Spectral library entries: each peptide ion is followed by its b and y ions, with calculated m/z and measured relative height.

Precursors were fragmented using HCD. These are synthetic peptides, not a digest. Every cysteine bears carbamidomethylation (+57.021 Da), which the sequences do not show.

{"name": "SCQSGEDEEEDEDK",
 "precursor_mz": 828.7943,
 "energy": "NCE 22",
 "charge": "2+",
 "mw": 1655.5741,
 "mz_array": [147.11,248.07,262.14,376.13,391.18,463.16,506.21,520.18,635.25,649.22,705.26,785.28,893.34,1008.36,1022.34,1137.41,1151.38,1194.43,1266.41,1281.46,1395.45,1409.52,1510.48],
 "intensity_array": [5,71,14,36,9,33,19,9,17,19,57,22,22,44,4,16,12,66,4,100,5,51,4],
 "ion": ["y1","b2","y2","b3","y3","b4","y4","b5","y5","b6","y12^2+","y13^2+","y7","y8","b9","y9","b10","y10","b11","y11","b12","y12","b13"]}

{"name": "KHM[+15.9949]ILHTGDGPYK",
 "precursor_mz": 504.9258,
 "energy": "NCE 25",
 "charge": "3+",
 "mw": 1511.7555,
 "mz_array": [147.11,266.16,310.18,320.19,369.18,388.72,437.71,439.24,464.25,494.25,525.26,526.28,550.79,553.77,579.28,602.30,624.31,636.30,639.36,683.83,692.84,737.35,776.42,874.41,987.49,1100.57],
 "intensity_array": [11,3,2,2,2,22,9,6,19,2,22,3,2,10,1,5,21,13,4,26,100,23,2,6,1,2],
 "ion": ["y1","b2","y2","b5^2+","y7^2+","b6^2+","y8^2+","b7^2+","y4","y9^2+","b9^2+","b4","y10^2+","b10^2+","y5","b11^2+","y11^2+","y6","b5","b12^2+","y12^2+","y7","b6","y8","y9","y10"]}

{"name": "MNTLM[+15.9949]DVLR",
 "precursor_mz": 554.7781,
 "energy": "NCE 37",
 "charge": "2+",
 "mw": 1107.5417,
 "mz_array": [175.12,246.09,288.20,325.17,347.14,381.71,387.27,502.30,649.33,762.42,863.47,977.51],
 "intensity_array": [85,77,37,3,40,5,80,72,100,46,44,28],
 "ion": ["y1","b2","y2","y5^2+","b3","y6^2+","y3","y4","y5","y6","y7","y8"]}

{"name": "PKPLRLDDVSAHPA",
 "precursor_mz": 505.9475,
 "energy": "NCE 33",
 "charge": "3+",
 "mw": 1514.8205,
 "mz_array": [187.11,226.15,324.17,395.20,581.30,596.84,597.32,645.84,665.37,709.89,1192.67],
 "intensity_array": [100,24,4,3,4,6,3,100,6,6,5],
 "ion": ["y2","b2","y3","y4","y6","b11^2+","y11^2+","y12^2+","b12^2+","y13^2+","b11"]}

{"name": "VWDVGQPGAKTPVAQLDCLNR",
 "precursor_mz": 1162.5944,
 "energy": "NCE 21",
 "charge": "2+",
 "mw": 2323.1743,
 "mz_array": [175.12,401.18,562.28,685.33,820.43,912.97,918.45,962.51,989.48,1020.02,1139.58,1185.60,1286.65,1762.91],
 "intensity_array": [12,15,40,21,26,14,10,100,14,17,32,36,14,20],
 "ion": ["y1","b3","y4","b6","y15^2+","y17^2+","y7","y18^2+","y8","y19^2+","b11","y10","y11","b17"]}

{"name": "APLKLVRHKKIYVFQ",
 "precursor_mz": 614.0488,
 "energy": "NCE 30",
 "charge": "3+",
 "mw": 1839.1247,
 "mz_array": [147.08,169.10,282.18,294.14,642.93,715.94,724.47,774.00,779.98,836.52,847.54],
 "intensity_array": [100,13,4,34,5,11,9,47,13,11,45],
 "ion": ["y1","b2","b3","y2","b11^2+","y11^2+","b12^2+","b13^2+","y12^2+","y13^2+","b14^2+"]}

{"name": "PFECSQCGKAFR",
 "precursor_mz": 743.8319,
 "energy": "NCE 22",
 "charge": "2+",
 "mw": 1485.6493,
 "mz_array": [175.12,245.13,374.17,393.22,534.20,578.34,621.77,695.31,738.37,953.46,1094.44,1113.49,1242.54],
 "intensity_array": [30,28,32,25,23,20,78,100,34,21,24,49,43],
 "ion": ["y1","b2","b3","y3","b4","y5","y10^2+","y11^2+","y6","y8","b9","y9","y10"]}

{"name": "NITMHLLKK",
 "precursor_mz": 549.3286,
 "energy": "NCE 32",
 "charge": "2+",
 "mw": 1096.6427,
 "mz_array": [147.11,228.13,275.21,319.72,329.18,388.29,435.77,492.31,501.38,638.43,710.37,769.48,823.45,870.52,951.54],
 "intensity_array": [21,25,9,2,10,7,20,14,8,16,12,20,10,100,5],
 "ion": ["y1","b2","y2","y5^2+","b3","y3","y7^2+","y8^2+","y4","y5","b6","y6","b7","y7","b8"]}

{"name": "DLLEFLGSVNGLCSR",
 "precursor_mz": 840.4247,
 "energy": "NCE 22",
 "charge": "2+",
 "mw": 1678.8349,
 "mz_array": [175.12,229.12,262.15,342.20,422.18,471.24,531.77,535.27,592.29,605.31,618.31,669.83,706.33,726.37,731.40,782.91,788.42,805.40,875.45,892.43,949.45,974.52,1062.54,1088.56,1145.58,1209.60,1258.67,1338.65,1418.70,1451.73],
 "intensity_array": [2,9,8,12,20,22,1,3,17,5,33,8,43,11,42,1,16,16,10,25,100,5,30,4,3,21,5,8,1,1],
 "ion": ["y1","b2","y2","b3","y3","b4","y10^2+","y4","y5","y11^2+","b5","y12^2+","y6","y13^2+","b6","y14^2+","b7","y7","b8","y8","y9","b9","y10","b10","b11","y11","b12","y12","b13","y13"]}

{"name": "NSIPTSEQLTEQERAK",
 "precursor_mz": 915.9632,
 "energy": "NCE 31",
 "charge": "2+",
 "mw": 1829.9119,
 "mz_array": [147.11,202.08,315.17,374.25,503.29,631.35,659.83,710.36,758.88,760.39,815.43,861.44,974.53,1102.59,1231.63,1318.66,1419.71,1516.76],
 "intensity_array": [1,26,18,3,2,6,6,6,82,7,9,17,10,12,8,13,9,100],
 "ion": ["y1","b2","b3","y3","y4","y5","y11^2+","y12^2+","y13^2+","y6","y14^2+","y7","y8","y9","y10","y11","y12","y13"]}

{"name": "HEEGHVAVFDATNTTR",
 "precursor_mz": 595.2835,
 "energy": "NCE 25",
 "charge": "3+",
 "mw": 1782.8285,
 "mz_array": [175.12,267.11,295.62,345.15,380.67,430.21,463.22,491.26,503.74,561.25,592.30,596.77,647.30,663.34,689.30,759.37,760.34,778.37,823.89,859.41,925.44,1024.51,1095.54],
 "intensity_array": [6,2,21,38,100,65,6,6,13,29,14,14,4,22,6,7,8,36,5,7,43,18,12],
 "ion": ["y1","b2","b5^2+","b6^2+","b7^2+","b8^2+","y8^2+","y4","b9^2+","b10^2+","y5","b11^2+","b12^2+","y6","b6","y14^2+","b7","y7","y15^2+","b8","y8","y9","y10"]}

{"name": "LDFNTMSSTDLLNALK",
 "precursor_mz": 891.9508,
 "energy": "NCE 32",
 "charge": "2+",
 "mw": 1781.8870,
 "mz_array": [147.11,229.12,260.20,331.23,376.19,445.28,490.23,558.36,591.28,671.45,786.47,835.41,887.52,974.55,1061.58,1192.62,1293.67,1407.71],
 "intensity_array": [11,29,12,12,11,34,8,17,8,19,14,2,18,34,100,52,37,14],
 "ion": ["y1","b2","y2","y3","b3","y4","b4","y5","b5","y6","y7","y15^2+","y8","y9","y10","y11","y12","y13"]}